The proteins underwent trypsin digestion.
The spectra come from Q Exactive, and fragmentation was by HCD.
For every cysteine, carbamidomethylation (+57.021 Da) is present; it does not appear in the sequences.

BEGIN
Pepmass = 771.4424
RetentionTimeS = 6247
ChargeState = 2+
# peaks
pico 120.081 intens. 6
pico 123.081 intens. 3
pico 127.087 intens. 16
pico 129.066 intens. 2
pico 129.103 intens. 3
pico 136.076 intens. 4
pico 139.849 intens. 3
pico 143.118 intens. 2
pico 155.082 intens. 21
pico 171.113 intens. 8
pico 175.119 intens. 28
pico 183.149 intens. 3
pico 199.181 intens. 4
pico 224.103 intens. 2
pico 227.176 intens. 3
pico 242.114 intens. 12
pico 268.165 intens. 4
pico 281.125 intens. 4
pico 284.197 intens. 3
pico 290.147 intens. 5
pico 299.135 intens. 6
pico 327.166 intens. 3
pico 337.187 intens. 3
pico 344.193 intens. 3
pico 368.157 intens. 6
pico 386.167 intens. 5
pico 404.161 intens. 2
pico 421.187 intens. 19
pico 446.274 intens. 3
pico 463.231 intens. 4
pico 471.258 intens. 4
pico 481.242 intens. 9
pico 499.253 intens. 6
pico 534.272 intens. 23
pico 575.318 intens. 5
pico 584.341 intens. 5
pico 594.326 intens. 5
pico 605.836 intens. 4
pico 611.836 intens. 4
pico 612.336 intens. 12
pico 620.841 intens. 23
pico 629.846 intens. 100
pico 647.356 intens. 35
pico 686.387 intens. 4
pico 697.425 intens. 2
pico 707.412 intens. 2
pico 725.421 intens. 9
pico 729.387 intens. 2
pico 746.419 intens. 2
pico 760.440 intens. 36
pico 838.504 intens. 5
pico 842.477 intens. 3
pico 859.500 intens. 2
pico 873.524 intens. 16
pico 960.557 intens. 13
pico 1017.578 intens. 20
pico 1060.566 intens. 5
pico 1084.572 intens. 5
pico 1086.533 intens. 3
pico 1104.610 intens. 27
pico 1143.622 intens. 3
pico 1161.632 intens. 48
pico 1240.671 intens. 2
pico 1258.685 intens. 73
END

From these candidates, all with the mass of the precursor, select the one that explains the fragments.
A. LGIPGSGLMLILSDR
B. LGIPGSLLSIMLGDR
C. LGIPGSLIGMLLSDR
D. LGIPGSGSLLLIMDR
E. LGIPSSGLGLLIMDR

The answer is D.

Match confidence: 99%
Fragment annotation:
127.09 → internal PG-CO
143.12 → a2
155.08 → internal PG
171.11 → b2
175.12 → y1
199.18 → internal LL-CO
224.10 → internal PGS-H2O
227.18 → internal LL
242.11 → internal PGS
268.17 → internal GIP
284.20 → b3
290.15 → y2
299.14 → internal PGSG
386.17 → internal PGSGS
404.16 → y3-NH3
421.19 → y3
499.25 → internal PGSGSL
534.27 → y4
620.84 → y12-H2O++
629.85 → y12++
647.36 → y5
686.39 → y13++
760.44 → y6
873.52 → y7
960.56 → y8
1017.58 → y9
1104.61 → y10
1143.62 → y11-H2O
1161.63 → y11
1240.67 → y12-H2O
1258.69 → y12